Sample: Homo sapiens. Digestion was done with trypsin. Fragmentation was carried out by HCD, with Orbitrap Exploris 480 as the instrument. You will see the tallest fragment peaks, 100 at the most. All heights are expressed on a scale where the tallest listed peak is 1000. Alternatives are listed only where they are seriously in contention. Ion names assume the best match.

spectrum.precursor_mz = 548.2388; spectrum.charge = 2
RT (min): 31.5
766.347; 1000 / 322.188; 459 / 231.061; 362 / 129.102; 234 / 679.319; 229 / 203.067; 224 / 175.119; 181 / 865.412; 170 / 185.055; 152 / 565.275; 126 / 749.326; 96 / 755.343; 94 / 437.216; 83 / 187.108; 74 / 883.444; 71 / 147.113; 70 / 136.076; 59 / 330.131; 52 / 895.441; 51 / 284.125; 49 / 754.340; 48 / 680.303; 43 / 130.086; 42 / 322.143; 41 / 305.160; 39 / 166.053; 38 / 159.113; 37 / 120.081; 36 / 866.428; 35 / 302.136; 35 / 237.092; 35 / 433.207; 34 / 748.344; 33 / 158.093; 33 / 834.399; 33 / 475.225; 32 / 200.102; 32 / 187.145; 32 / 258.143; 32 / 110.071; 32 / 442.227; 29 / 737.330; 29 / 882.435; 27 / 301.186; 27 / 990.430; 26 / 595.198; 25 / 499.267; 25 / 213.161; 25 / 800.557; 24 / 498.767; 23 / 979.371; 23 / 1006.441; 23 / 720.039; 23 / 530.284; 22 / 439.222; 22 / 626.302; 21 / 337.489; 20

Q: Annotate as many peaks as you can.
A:
y1: 175.119
y2: 322.188
y3: 437.216
y4: 565.275
y5: 679.319
y6: 766.347
y7: 865.412
y7^2: 433.207
b2: 231.061
b3: 330.131
y1-17: 158.093
y2-17: 305.160
y6-18: 748.344
y6-17: 749.326
a2: 203.067
a3: 302.136
int VS-28: 159.113
int VS: 187.108
immonium F: 120.081

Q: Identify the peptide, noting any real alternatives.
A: DDVSNQDFR (almost certain)

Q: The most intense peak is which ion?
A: The signal at m/z 766.347 is annotated y6: the last 6 residues (SNQDFR), charge 1+.

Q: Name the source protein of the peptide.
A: Cytosolic phospholipase A2 epsilon (PLA2G4E, Q3MJ16), residues 520 to 528.

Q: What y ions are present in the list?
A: y1, y2, y3, y4, y5, y6 and y7.